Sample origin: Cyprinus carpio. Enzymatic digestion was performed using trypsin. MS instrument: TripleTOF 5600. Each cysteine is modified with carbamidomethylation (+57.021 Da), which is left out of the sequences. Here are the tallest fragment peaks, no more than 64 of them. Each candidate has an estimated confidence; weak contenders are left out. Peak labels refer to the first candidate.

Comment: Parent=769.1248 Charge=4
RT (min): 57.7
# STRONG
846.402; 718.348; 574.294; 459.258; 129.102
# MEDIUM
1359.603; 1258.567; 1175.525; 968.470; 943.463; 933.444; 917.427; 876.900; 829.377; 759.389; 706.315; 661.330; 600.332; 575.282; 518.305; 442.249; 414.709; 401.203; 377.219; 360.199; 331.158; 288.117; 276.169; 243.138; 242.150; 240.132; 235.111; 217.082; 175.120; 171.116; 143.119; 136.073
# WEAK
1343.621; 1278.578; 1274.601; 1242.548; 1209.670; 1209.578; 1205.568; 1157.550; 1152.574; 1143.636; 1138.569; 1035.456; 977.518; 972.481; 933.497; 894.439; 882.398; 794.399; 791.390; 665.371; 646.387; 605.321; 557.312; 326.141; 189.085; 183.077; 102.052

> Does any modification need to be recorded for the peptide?
Yes, it has oxidation on M17.

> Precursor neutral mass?
By the relation M = (m/z − 1.00728) × 4, M is 3072.470 Da.

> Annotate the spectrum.
  143.119 a2
  171.116 b2
  175.120 y1
  217.082 internal SE
  242.150 b3
  276.169 internal FK
  288.117 internal SEA
  360.199 y3
  401.203 internal SEAI
  414.709 y8-H2O(2+)
  442.249 y4-NH3
  518.305 b5
  574.294 y5
  605.321 b11(2+)
  661.330 y6
  718.348 y7
  794.399 b7
  829.377 y8-NH3
  846.402 y8
  917.427 y9
  968.470 y18(2+)
  1138.569 b10
  1175.525 y11
  1205.568 y22-NH3(2+)
  1258.567 y12-CH4SO
  1278.578 y23(2+)

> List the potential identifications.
{"GIAYLEFKSEAIAEKTM(ox)EEAQGSDVQGR": "99%"}

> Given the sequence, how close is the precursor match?
Expected m/z 769.1250; deviation -0.3 ppm.